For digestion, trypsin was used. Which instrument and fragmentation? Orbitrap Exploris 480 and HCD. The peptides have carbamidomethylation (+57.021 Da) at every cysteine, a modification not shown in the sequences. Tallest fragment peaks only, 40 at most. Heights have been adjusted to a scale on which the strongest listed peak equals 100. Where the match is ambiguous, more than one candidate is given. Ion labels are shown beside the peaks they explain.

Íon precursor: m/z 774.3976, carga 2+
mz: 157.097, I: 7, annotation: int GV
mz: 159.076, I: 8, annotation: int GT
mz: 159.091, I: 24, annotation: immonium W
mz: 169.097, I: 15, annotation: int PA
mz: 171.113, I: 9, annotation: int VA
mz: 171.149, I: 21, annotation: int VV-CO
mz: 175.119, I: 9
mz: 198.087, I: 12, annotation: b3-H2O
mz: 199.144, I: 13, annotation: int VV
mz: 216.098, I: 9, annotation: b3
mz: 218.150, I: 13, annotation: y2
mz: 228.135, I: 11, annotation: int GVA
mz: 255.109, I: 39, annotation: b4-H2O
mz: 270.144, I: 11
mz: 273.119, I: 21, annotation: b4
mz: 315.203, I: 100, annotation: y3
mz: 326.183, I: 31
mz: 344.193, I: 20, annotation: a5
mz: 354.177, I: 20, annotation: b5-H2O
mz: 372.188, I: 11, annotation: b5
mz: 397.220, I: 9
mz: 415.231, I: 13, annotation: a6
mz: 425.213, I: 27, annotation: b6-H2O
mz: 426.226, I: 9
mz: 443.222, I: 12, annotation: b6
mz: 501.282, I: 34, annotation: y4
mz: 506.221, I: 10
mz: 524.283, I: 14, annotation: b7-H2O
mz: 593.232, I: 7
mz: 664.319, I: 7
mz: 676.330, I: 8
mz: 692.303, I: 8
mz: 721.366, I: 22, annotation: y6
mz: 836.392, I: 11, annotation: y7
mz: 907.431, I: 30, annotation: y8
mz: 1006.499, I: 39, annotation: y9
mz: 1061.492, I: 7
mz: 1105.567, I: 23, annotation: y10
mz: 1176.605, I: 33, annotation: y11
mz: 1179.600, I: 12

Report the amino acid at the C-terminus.
K (lysine).

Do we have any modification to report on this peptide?
No.

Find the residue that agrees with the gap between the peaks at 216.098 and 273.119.
Gap of 57.021 observed, consistent with residue mass 57.021 for glycine (G).

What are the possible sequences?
{"GGTGVAVVADGYWPAK": "99%"}